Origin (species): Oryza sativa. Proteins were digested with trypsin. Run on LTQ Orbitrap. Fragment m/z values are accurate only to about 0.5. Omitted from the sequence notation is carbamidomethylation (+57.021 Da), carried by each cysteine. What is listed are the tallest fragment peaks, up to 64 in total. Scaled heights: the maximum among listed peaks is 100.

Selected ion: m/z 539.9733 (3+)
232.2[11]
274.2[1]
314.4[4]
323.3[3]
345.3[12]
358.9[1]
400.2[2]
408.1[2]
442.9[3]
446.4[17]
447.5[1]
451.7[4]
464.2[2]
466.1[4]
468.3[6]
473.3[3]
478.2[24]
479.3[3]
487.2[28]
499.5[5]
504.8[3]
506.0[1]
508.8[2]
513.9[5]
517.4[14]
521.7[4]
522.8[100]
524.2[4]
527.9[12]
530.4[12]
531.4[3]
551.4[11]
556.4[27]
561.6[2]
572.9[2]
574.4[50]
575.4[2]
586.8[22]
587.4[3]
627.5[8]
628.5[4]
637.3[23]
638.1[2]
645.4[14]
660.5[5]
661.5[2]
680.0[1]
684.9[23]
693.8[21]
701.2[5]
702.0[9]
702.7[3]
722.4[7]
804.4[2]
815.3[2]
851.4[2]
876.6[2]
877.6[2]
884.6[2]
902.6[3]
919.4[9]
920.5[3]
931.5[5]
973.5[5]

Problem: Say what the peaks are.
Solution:
y2 232.2
y3 345.3
y4 446.4
y5 517.4
y6 574.4
y7 645.4
y7^2 323.3
b9 902.6
b10 973.5
b10^2 487.2
b11^2 522.8
b13^2 586.8
b14^2 637.3
b15^2 693.8
b16^2 722.4
y6-18 556.4
b10-18^2 478.2
b11-18^2 513.9
b15-18^2 684.9
y4 iso1 447.5
y6 iso1 575.4

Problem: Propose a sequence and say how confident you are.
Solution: AVIHPPVTSAAGATLGR (prob. 99%)

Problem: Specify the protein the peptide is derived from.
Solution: Pyruvate decarboxylase 1 (PDC1, A2Y5L9), residues 31 to 47; number of other genes with the same peptide: 1.

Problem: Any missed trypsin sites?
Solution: Zero missed sites.

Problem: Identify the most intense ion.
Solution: m/z 522.8 corresponds to b11^2, i.e. the first 11 residues (AVIHPPVTSAA), charge 2+.